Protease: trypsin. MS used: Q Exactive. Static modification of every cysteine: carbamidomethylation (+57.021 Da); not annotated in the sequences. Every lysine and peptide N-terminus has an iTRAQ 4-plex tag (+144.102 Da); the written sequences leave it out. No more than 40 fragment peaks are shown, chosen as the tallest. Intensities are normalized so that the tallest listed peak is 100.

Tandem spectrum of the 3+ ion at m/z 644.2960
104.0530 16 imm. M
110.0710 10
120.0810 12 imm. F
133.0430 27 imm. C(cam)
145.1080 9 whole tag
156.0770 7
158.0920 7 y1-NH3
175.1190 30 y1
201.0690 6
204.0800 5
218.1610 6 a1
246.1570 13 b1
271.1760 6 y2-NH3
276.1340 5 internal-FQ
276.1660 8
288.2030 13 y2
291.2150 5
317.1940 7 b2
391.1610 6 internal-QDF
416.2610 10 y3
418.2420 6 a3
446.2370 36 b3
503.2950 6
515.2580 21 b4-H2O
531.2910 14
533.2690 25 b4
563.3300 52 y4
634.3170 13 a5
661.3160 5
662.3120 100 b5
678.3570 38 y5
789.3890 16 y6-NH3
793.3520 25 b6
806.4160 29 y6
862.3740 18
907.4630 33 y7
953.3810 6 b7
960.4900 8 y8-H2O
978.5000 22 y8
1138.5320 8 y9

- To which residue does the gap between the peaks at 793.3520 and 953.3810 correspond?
  The spacing of 160.0290 matches cysteine (C) with carbamidomethylation, whose residue mass is 160.0306.

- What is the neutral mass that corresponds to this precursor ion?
  The neutral mass is 1929.866 Da, from (m/z − 1.00728) × 3.

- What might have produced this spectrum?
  {"TAESEMCATQDFQLR": "99%"}

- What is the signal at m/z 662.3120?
  The ion observed at m/z 662.3120 is b5. It represents the first 5 residues (TAESE), charge 1+.

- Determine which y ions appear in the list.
  y1, y2, y3, y4, y5, y6, y7, y8 and y9.